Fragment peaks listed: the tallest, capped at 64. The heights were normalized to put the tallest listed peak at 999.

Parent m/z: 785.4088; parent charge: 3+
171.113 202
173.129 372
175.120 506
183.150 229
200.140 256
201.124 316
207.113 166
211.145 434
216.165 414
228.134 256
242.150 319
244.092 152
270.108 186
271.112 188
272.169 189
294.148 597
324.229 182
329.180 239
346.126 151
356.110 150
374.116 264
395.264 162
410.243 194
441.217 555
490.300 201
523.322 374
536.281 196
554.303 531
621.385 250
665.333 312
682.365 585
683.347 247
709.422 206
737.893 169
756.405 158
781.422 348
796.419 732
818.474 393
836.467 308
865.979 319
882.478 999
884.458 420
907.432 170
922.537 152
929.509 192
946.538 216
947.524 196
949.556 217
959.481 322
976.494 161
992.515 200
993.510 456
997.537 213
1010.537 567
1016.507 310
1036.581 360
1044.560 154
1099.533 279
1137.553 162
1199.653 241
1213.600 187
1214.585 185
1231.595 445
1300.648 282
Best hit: LPLAQSADYGTNLQTVQLFM(+15.99)K
Assignment confidence: confident, 99%
Modified residues: oxidation on M20
Formula: C105H168N26O33S
Matched intensity: 62%
From protein: Spectrin beta chain, erythrocytic (SPTB, P11277)
Protein's organism: Homo sapiens
Observed mass: 2353.205 Da
Peaks accounted for: 294.15: y2 | 441.22: y3 | 554.30: y4 | 682.37: y5 | 781.42: y6 | 882.48: y7 | 1010.54: y8 | 211.15: b2 | 324.23: b3 | 395.26: b4 | 523.32: b5 | 796.42: b8 | 959.48: b9 | 1016.51: b10 | 1231.60: b12 | 490.30: y4-CH4SO | 665.33: y5-NH3 | 818.47: y7-CH4SO | 946.54: y8-CH4SO | 992.52: y8-H2O | 993.51: y8-NH3 | 907.43: y16-H2O^2 | 1099.53: b11-H2O | 1213.60: b12-H2O | 1214.59: b12-NH3 | 183.15: a2 | 173.13: internal TV-CO | 200.14: internal NL-CO | 201.12: internal TV | 228.13: internal NL | 242.15: internal LQ | 329.18: internal TNL | 410.24: internal PLAQ

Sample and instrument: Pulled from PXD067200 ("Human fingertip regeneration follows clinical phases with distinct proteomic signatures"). Species sampled: Homo sapiens. Recorded for this sample: material: wound fluid; clinical group: fingertip amputation wound; treatment: silicone finger cap. Protease for the digest: trypsin. Tandem mass spectra were obtained on Q Exactive HF.